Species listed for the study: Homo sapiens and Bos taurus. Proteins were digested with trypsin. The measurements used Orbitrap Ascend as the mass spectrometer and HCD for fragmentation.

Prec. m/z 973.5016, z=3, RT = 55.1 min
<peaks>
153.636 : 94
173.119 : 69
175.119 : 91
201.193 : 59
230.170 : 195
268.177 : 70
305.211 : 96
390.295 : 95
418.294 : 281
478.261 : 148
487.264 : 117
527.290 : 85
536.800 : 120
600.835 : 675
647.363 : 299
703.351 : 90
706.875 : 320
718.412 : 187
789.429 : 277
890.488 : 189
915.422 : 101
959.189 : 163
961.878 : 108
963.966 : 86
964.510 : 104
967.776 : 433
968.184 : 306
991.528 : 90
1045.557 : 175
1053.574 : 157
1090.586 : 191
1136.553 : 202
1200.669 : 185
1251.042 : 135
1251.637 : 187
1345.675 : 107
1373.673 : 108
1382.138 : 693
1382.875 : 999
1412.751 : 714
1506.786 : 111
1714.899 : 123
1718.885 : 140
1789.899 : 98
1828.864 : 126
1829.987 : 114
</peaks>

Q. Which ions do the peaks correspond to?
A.
175.12  y1 +R
1200.67  y8
600.84  y8^2
1412.75  y10 +PD
706.88  y10^2
1714.90  y13 +NST
964.51  y15^2 +VN
418.29  b1 +(+304.21)-I
647.36  b4 +GGD
718.41  b5 +A
789.43  b6 +A
890.49  b7 +T
991.53  b8 +T
1090.59  b9 +V
1506.79  b13
1718.89  b15 +PD
390.30  a1
305.21  tag ion

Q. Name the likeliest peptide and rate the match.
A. (+304.21)-IGGDAATTVNNSTPDFGFGGQK(+304.21)R [secure, 99%]

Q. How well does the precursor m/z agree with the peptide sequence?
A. Against the calculated m/z of 973.5133, the error is -12.0 ppm.

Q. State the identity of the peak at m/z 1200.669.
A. Ion: y8. m/z: 1200.669. Corresponds to the last 8 residues (FGFGGQKR), charge 1+.

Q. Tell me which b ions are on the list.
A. b1, b4, b5, b6, b7, b8, b9, b13 and b15.